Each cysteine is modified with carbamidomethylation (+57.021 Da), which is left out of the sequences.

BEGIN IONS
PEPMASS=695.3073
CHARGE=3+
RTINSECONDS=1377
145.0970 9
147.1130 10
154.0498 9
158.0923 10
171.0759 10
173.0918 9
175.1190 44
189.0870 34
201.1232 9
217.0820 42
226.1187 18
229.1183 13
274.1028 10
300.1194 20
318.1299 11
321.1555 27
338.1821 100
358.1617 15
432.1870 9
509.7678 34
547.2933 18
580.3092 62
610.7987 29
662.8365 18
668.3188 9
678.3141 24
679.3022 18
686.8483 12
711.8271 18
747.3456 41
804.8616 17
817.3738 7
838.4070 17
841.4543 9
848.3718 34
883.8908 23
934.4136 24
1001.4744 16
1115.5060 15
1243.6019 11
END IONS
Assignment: SETASDASDSDALATDSRER (prob. 99%)
Elemental formula: C79H130N26O40 | Theoretical neutral mass: 2082.8938 Da | Intensity explained: 51% | Bond coverage: 11 of 19 | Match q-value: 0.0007 | Precursor neutral mass: 2082.900 Da
Fragment matches: y(1) = 175.1190 | b(2) = 217.0820 | y(14)++ = 747.3456 | a(2) = 189.0870 | y(9)++ = 509.7678 | y(16)++ = 848.3718 | y(11)++ = 610.7987 | y(18)++ = 934.4136 | y(17)++ = 883.8908 | b(3)-H2O = 300.1194 | y(13)++ = 711.8271 | y(4) = 547.2933 | y(15)++ = 804.8616 | b(3) = 318.1299 | int ASD = 274.1028 | y(1)-NH3 = 158.0923 | y(12)++ = 668.3188 | int TA-CO = 145.0970 | int TA = 173.0918 | y(7)-NH3 = 817.3738

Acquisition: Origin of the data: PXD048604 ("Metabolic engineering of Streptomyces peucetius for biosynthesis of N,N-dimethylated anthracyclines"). Sample organism: Streptomyces peucetius subsp. caesius. Peptides were produced with trypsin as the protease. MS2 spectra: HCD, acquired on Q Exactive HF.